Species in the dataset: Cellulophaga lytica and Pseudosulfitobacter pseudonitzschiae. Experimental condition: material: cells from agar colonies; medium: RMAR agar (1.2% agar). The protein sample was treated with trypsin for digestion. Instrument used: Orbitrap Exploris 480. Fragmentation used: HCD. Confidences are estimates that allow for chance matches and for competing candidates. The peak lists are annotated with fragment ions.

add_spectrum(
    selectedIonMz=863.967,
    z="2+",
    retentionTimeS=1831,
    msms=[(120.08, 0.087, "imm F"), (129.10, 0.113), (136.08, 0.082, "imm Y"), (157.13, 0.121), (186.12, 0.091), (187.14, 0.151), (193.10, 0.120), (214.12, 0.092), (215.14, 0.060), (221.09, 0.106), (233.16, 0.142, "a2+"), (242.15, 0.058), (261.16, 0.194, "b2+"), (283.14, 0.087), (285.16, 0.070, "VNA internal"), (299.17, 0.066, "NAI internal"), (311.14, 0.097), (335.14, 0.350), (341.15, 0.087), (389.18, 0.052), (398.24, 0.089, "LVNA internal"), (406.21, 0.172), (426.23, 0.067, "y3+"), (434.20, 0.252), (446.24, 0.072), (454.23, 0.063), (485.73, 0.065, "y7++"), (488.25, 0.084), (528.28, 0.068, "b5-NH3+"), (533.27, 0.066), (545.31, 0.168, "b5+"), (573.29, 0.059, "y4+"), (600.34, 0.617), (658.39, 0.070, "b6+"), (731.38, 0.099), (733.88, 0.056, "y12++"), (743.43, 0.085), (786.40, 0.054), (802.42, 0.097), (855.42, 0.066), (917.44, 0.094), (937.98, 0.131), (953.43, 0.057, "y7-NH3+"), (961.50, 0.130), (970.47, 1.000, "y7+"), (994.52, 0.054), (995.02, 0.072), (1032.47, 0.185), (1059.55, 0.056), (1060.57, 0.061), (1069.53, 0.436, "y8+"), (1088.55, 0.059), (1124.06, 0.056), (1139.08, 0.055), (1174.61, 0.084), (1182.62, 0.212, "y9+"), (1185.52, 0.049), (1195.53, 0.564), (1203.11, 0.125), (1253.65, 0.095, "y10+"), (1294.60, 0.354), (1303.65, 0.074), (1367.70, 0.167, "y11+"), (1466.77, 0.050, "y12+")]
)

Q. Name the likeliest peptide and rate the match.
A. FLVNAIVPYHFHNR - near certain, 99%
Probable second peptide in the scan: GYNVVYDDAMPQDLK, charge 2, m/z 864.41; its peaks: b2+ 221.09 | b3+ 335.14 | b4+ 434.20 | b5+ 533.27 | y5+ 600.34 | y6+ 731.38 | y7+ 802.42 | y8+ 917.44 | y9+ 1032.47 | y10+ 1195.53 | y11+ 1294.60